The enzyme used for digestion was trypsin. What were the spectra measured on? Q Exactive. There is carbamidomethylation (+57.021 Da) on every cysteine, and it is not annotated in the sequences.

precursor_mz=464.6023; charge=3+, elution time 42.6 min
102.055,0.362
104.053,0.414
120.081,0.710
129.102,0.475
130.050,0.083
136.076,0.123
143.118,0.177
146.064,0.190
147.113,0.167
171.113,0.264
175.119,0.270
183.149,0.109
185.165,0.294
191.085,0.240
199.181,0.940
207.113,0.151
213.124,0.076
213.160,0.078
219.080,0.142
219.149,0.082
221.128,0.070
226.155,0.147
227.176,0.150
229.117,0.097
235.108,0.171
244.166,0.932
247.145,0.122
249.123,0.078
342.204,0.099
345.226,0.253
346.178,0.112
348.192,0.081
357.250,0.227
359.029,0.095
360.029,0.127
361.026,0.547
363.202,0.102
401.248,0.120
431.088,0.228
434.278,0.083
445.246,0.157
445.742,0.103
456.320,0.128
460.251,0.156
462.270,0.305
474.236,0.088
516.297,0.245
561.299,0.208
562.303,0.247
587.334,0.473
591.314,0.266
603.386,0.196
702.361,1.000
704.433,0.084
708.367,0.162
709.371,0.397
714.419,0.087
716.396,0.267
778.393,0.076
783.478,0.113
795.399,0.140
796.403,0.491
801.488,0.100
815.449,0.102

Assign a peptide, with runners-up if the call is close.
KYAVEPTFVLPK
Posterior probability: 0.99

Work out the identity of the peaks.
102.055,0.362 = imm(E)
104.053,0.414 = unassigned
120.081,0.710 = imm(F)
129.102,0.475 = y1-H2O
130.050,0.083 = unassigned
136.076,0.123 = imm(Y)
143.118,0.177 = unassigned
146.064,0.190 = unassigned
147.113,0.167 = y1
171.113,0.264 = unassigned
175.119,0.270 = unassigned
183.149,0.109 = unassigned
185.165,0.294 = unassigned
191.085,0.240 = unassigned
199.181,0.940 = unassigned
207.113,0.151 = unassigned
213.124,0.076 = unassigned
213.160,0.078 = unassigned
219.080,0.142 = unassigned
219.149,0.082 = unassigned
221.128,0.070 = unassigned
226.155,0.147 = y2-H2O
227.176,0.150 = unassigned
229.117,0.097 = unassigned
235.108,0.171 = unassigned
244.166,0.932 = y2
247.145,0.122 = unassigned
249.123,0.078 = unassigned
342.204,0.099 = unassigned
345.226,0.253 = unassigned
346.178,0.112 = b3-NH3
348.192,0.081 = int(TFV)
357.250,0.227 = y3
359.029,0.095 = unassigned
360.029,0.127 = unassigned
361.026,0.547 = unassigned
363.202,0.102 = b3
401.248,0.120 = y7++
431.088,0.228 = unassigned
434.278,0.083 = a4
445.246,0.157 = b4-NH3
445.742,0.103 = unassigned
456.320,0.128 = y4
460.251,0.156 = unassigned
462.270,0.305 = b4
474.236,0.088 = unassigned
516.297,0.245 = unassigned
561.299,0.208 = unassigned
562.303,0.247 = unassigned
587.334,0.473 = unassigned
591.314,0.266 = b5
603.386,0.196 = y5
702.361,1.000 = unassigned
704.433,0.084 = y6
708.367,0.162 = unassigned
709.371,0.397 = unassigned
714.419,0.087 = unassigned
716.396,0.267 = unassigned
778.393,0.076 = unassigned
783.478,0.113 = y7-H2O
795.399,0.140 = unassigned
796.403,0.491 = unassigned
801.488,0.100 = y7
815.449,0.102 = unassigned
Looks chimeric with: MSFTDLGR (2+, m/z 463.72): y1 (175.119) | b2 (219.080) | y3 (345.226) | y4 (460.251) | y5 (561.299) | y6 (708.367) | y7 (795.399)